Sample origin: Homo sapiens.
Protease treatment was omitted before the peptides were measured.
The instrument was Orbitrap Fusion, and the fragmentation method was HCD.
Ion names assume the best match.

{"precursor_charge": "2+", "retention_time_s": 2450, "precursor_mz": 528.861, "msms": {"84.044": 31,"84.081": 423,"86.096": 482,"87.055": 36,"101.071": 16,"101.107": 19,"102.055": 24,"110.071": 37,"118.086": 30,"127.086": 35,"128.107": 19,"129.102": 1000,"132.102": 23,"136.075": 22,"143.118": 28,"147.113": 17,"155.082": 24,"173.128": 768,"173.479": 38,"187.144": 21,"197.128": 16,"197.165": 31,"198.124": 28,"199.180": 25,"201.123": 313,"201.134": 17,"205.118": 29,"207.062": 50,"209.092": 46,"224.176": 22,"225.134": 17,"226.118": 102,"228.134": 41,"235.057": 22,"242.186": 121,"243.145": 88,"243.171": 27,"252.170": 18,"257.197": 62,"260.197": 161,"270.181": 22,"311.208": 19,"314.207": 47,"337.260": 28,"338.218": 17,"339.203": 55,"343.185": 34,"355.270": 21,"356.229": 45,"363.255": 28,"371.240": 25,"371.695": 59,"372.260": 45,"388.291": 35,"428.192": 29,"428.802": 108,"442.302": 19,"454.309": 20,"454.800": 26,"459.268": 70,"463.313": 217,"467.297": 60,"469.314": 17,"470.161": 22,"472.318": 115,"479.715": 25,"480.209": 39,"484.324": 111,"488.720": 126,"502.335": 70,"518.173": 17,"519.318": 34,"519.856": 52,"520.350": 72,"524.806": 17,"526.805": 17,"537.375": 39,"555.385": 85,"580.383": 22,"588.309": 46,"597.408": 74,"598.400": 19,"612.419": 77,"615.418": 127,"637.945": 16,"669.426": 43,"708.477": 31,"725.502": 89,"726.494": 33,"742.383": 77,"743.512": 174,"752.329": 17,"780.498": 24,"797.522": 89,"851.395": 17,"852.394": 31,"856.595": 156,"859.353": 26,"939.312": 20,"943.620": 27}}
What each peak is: 132.102: y1; 260.197: y2; 388.291: y3; 502.335: y4; 615.418: y5; 743.512: y6; 372.260: y6^2; 856.595: y7; 428.802: y7^2; 201.123: b2; 314.207: b3; 442.302: b4; 555.385: b5; 669.426: b6; 797.522: b7; 463.313: b8^2; 242.186: y2-H2O; 243.171: y2-NH3; 484.324: y4-H2O; 537.375: b5-H2O; 780.498: b7-NH3; 454.309: b8-H2O^2; 454.800: b8-NH3^2; 173.128: a2; 519.856: prec-H2O^2; 520.350: prec-NH3^2; 228.134: LN internal; 243.145: NK internal; 257.197: KK internal; 355.270: LLK internal; 356.229: KLN internal; 371.240: NKK internal; 469.314: LKLN internal; 84.081: immonium K-NH3; 86.096: immonium L/I; 87.055: immonium N; 101.107: immonium K
Top candidate: SLLKLNKKL
Estimated confidence: very strong
Mods: none; Molecular formula: C49H93N13O12; Monoisotopic mass: 1055.7067 Da; Cleavages seen: 7 of 8; Protein match: NGFI-A-binding protein 2 (NAB2, Q15742); Taxon: Homo sapiens; Precursor neutral mass: 1055.707 Da; Stretches of unproven order: S1-L2